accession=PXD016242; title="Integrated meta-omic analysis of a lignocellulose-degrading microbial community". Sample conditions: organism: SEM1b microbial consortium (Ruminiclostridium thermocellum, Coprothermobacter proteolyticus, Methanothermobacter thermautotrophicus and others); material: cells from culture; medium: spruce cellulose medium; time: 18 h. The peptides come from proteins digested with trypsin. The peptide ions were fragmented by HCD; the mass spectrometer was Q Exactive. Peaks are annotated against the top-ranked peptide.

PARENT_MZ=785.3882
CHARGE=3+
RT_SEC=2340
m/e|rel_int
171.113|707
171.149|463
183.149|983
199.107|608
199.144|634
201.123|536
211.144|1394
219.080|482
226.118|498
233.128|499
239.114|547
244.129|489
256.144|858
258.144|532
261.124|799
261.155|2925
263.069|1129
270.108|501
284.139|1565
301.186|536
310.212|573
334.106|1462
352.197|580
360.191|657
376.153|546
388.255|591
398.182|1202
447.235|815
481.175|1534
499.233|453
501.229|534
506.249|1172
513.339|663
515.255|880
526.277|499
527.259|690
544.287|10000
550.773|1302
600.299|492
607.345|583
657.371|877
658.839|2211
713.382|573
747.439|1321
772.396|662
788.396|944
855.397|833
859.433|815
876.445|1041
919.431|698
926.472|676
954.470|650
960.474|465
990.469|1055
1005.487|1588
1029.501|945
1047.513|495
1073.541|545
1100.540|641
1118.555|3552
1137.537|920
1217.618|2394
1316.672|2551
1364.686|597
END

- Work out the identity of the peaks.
  261.155 y2 +NK, 447.235 y3 +W, 544.287 y4 +P, 657.371 y5 +I, 772.396 y6 +D, 919.431 y7 +M(ox), 990.469 y8 +A, 1137.537 y9 +F, 513.339 b5, 788.396 b7 +C(cam)D, 859.433 b8 +A, 960.474 b9 +T, 1047.513 b10 +S, 1118.555 b11 +A, 1217.618 b12 +V, 1364.686 b13 +F, 954.470 b18²⁺, 244.129 y2-NH3, 526.277 y4-H2O, 527.259 y4-NH3, 926.472 y8-CH4SO, 1073.541 y9-CH4SO, 1029.501 b10-H2O, 515.255 b10-H2O²⁺, 1100.540 b11-H2O, 550.773 b11-H2O²⁺, 171.113 GL internal, 183.149 IP-CO internal, 211.144 IP internal, 219.080 AM(ox) internal, 256.144 PW-CO internal, 258.144 SAV internal, 263.069 M(ox)D internal, 284.139 PW internal, 334.106 AM(ox)D internal, 376.153 M(ox)DI internal, 398.182 PWN internal, 481.175 FAM(ox)D internal

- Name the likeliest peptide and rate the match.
  KGLTLC(cam)DATSAVFAM(ox)DIPWNK
Assignment confidence: confident, 99%
Looks chimeric with: THLM(ox)LDQVPLVVDVAHGATYAAAPYVLQK, charge 4, m/z 784.92; its peaks: 239.114 b2, 352.197 b3, 388.255 y3, 499.233 b4, 747.439 y6, 855.397 b7